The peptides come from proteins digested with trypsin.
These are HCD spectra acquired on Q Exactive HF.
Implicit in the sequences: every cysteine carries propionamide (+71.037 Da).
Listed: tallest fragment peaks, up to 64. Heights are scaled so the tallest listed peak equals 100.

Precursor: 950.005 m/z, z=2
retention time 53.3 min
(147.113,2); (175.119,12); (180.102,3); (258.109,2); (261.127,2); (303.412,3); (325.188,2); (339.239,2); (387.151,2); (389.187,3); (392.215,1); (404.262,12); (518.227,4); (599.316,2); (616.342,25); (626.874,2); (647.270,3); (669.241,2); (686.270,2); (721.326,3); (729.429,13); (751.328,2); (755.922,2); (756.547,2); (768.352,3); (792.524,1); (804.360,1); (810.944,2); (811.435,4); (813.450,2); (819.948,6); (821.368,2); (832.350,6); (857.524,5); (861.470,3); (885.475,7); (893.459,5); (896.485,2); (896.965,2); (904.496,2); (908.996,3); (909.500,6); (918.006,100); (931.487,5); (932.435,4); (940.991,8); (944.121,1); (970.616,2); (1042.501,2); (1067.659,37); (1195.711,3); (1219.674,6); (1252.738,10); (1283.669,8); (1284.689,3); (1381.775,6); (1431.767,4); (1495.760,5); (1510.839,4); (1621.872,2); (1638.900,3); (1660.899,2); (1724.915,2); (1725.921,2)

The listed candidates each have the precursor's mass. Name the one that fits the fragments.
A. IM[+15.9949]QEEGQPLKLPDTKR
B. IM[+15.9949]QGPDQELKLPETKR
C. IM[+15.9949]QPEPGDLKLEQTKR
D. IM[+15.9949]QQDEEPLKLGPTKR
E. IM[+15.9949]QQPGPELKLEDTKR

A, IM[+15.9949]QEEGQPLKLPDTKR. b and y ions matched to peaks: 25 for A, 11 for B, 11 for C, 11 for D and 11 for E.

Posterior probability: 99%
Explained peaks: [(918.01, "prec-CH4SO(2+)"), (1067.66, "y9"), (616.34, "y5"), (729.43, "y6"), (175.12, "y1"), (404.26, "y3"), (1252.74, "y11"), (940.99, "prec-H2O(2+)"), (1283.67, "b11"), (1381.78, "y12"), (832.35, "b7"), (1219.67, "b11-CH4SO"), (819.95, "y14(2+)"), (893.46, "y15(2+)"), (857.52, "y7"), (1495.76, "b13"), (1510.84, "y13"), (811.44, "y14-NH3(2+)"), (518.23, "b4"), (768.35, "b7-CH4SO"), (647.27, "b5"), (1638.90, "y14"), (389.19, "b3"), (861.47, "y15-CH4SO(2+)"), (1195.71, "y10"), (1725.92, "b15 isotope"), (686.27, "b6-H2O"), (339.24, "int PLK"), (261.13, "b2"), (810.94, "y14-H2O(2+)"), (1621.87, "y14-NH3"), (258.11, "int QE"), (626.87, "y11(2+)"), (1724.92, "b15"), (1660.90, "b15-CH4SO"), (387.15, "int QEE"), (970.62, "y8"), (325.19, "b3-CH4SO"), (1042.50, "b9"), (599.32, "y5-NH3"), (755.92, "y13(2+)"), (804.36, "a7")]